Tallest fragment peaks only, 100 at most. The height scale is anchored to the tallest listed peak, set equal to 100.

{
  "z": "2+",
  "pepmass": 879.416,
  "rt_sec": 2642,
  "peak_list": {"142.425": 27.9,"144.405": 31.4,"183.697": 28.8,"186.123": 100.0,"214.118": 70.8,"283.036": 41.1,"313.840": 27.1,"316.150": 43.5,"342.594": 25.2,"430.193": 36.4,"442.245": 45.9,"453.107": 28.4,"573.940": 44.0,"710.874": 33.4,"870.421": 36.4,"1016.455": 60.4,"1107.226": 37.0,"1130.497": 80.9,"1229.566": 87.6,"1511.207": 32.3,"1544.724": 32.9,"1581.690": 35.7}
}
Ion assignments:
| m/z | ion |
|---|---|
| 1016.455 | y9+ |
| 1130.497 | y10+ +N |
| 1229.566 | y11+ +V |
| 214.118 | b2+ +NV |
| 430.193 | b4+ +TD |
| 186.123 | a2+ |
| 316.150 | internal VTD |
Peptide candidates: {"NVTDVVNTC[Carbamidomethyl]HDAGISR": "fairly confident"}
Modifications: carbamidomethylation on C9 | Elemental formula: C70H116N24O27S | Calculated mass: 1756.8162 Da | Backbone bonds with an ion: 5 of 15 | From protein: RNA-splicing ligase RtcB homolog (RTCB, A0A671WMT3) | Species: Sparus aurata | Order taken from the database: N1-V2, T3-D4, T8-R16

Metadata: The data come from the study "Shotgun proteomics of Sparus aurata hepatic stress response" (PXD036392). The sample was sourced from Sparus aurata. Experimental condition: material: liver; trial: net handling; time: 45 days. Proteins were digested with trypsin. Recorded on Q Exactive.